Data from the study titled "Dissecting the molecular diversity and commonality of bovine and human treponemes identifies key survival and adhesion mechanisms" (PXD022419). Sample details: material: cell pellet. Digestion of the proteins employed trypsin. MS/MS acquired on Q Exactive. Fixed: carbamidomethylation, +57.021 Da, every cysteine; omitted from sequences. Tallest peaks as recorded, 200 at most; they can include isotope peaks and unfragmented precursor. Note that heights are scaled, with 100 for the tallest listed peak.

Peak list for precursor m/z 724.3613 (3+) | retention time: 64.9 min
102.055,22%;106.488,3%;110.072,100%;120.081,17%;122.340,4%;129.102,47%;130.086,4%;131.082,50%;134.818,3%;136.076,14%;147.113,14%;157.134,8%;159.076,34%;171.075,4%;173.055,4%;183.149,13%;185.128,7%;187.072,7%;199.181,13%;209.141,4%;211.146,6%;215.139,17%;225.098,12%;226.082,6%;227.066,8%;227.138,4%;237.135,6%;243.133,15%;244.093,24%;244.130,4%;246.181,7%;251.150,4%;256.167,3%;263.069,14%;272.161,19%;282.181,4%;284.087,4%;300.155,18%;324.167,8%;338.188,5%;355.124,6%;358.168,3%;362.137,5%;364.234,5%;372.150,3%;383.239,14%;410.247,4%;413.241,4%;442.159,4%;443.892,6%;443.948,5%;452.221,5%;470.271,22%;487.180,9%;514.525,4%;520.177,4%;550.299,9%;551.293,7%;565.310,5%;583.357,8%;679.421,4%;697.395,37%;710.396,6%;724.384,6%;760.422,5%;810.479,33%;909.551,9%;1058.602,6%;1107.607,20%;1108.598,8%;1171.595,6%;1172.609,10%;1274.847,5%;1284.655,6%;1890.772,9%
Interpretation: SALEDGANEIDM[Oxidation]VINISHVK 0.99
PTMs: oxidation on M12 | Chemical formula: C91H151N25O34S | Error: +2.1 ppm | Bond coverage: 10 of 19 | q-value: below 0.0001 | Source protein: Deoxyribose-phosphate aldolase (deoC, A0AAE6IUU8) | Protein positions: 81-100 | Stretches of unproven order: S1-A2, E4-M12
Interpreted peaks: 147.113 [y1 +K]; 246.181 [y2 +V]; 383.239 [y3 +H]; 470.271 [y4 +S]; 583.357 [y5 +I]; 697.395 [y6 +N]; 810.479 [y7 +I]; 909.551 [y8 +V]; 159.076 [b2 +SA]; 272.161 [b3 +L]; 129.102 [y1-H2O]; 130.086 [y1-NH3]; 1107.607 [y10-CH4SO]; 131.082 [a2]; 157.134 [int AL-CO]; 173.055 [int DG]; 185.128 [int AL]; 209.141 [int HV-CO]; 215.139 [int LE-CO]; 225.098 [int SH]; 226.082 [int NE-H2O]; 237.135 [int HV]; 243.133 [int LE]; 244.093 [int NE]; 263.069 [int DM[Oxidation]]; 324.167 [int SHV]; 362.137 [int DM[Oxidation]V]; 372.150 [int GANE]; 452.221 [int NISH]; 102.055 [immonium E]; 110.072 [immonium H]